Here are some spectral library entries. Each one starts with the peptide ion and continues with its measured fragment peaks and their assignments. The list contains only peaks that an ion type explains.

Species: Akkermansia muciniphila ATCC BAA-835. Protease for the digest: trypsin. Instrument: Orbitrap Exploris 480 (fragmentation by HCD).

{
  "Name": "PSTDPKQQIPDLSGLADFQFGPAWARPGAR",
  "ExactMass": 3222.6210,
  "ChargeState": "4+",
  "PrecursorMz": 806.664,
  "ms2": [[101.071,67,"immonium Q"],[120.081,143,"immonium F"],[157.097,54,"a2"],[175.119,59,"y1"],[185.092,100,"b2"],[213.087,127,"internal DP"],[226.156,48,"internal PK"],[326.172,64,"internal IPD"],[400.227,50,"y4"],[401.167,291,"b4"],[433.207,49,"b8-NH3^2"],[439.256,45,"internal IPDL"],[441.720,139,"b8^2"],[489.751,42,"b9-NH3^2"],[498.262,71,"b9^2"],[519.783,72,"y10^2"],[593.319,83,"y11^2"],[604.302,84,"b11^2"],[657.346,92,"y12^2"],[730.882,316,"y13^2"],[732.869,41,"b14^2"],[737.354,40,"b7-NH3"],[743.714,137,"y21^3"],[788.396,230,"y14^2"],[823.914,357,"y15^2"],[880.455,124,"y16^2"],[882.435,212,"b8"],[908.969,297,"y17^2"],[941.838,69,"y26^3"],[952.483,441,"y18^2"],[995.516,280,"b9"],[1009.025,246,"y19^2"],[1066.544,162,"y20^2"],[1106.564,76,"y21-NH3^2"],[1115.072,999,"y21^2"]]
}
Probability correct: 99%

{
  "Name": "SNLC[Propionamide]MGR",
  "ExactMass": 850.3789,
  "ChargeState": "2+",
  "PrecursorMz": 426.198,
  "ms2": [[112.087,24,"immonium R-NH3"],[158.092,39,"y1-NH3"],[174.087,75,"a2"],[175.119,206,"y1"],[185.056,132,"b2-NH3"],[202.082,599,"b2"],[215.115,31,"y2-NH3"],[232.140,178,"y2"],[269.117,21,"y4^2"],[298.140,64,"b3-NH3"],[315.166,88,"b3"],[325.659,56,"y5^2"],[346.155,46,"y3-NH3"],[363.181,602,"y3"],[520.203,39,"y4-NH3"],[537.227,999,"y4"],[650.310,728,"y5"],[747.327,103,"y6-NH3"],[764.356,34,"y6"]]
}
Probability correct: 90%

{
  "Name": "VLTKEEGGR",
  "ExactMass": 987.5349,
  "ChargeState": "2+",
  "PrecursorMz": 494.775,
  "ms2": [[102.055,67,"immonium E"],[158.095,44,"y1-NH3"],[175.119,128,"y1"],[185.165,551,"a2"],[212.139,41,"internal TK-H2O"],[213.160,250,"b2"],[230.152,114,"internal TK"],[289.162,97,"y3"],[338.175,158,"y6^2"],[379.694,89,"y7-H2O^2"],[388.699,467,"y7^2"],[418.204,158,"y4"],[436.235,74,"y8-H2O^2"],[445.241,348,"y8^2"],[485.771,165,"precursor-H2O^2"],[529.235,43,"y5-H2O"],[547.247,565,"y5"],[675.343,369,"y6"],[776.390,999,"y7"],[889.479,104,"y8"]]
}
Probability correct: 99%

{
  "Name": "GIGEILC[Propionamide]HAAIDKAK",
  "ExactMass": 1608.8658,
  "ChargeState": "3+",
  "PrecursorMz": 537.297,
  "ms2": [[110.072,27,"immonium H"],[129.102,92,"y1-H2O"],[130.086,21,"y1-NH3"],[143.118,999,"a2"],[147.113,49,"y1"],[159.077,22,"internal GE-CO"],[171.113,182,"b2"],[187.071,87,"internal GE"],[199.180,18,"internal IL-CO"],[200.139,17,"a3"],[218.150,85,"y2"],[227.175,15,"internal IL"],[228.134,44,"b3"],[244.130,26,"internal DK"],[288.137,16,"internal LC[Propionamide]"],[300.156,129,"internal IGE"],[312.113,24,"internal C[Propionamide]H"],[329.182,27,"a4"],[346.245,82,"y3"],[357.174,28,"b4"],[383.149,14,"internal C[Propionamide]HA"],[413.239,38,"internal IGEI"],[427.249,53,"y8^2"],[461.272,54,"y4"],[505.270,16,"y9-H2O^2"],[514.271,151,"y9^2"],[531.293,37,"precursor-H2O^3"],[570.814,185,"y10^2"],[574.357,30,"y5"],[618.346,14,"y11-H2O^2"],[627.356,184,"y11^2"],[645.393,82,"y6"],[682.872,20,"y12-H2O^2"],[691.879,55,"y12^2"],[711.382,68,"y13-H2O^2"],[716.431,138,"y7"],[720.388,818,"y13^2"],[853.489,159,"y8"],[1027.535,159,"y9"],[1140.613,51,"y10"]]
}
Probability correct: 90%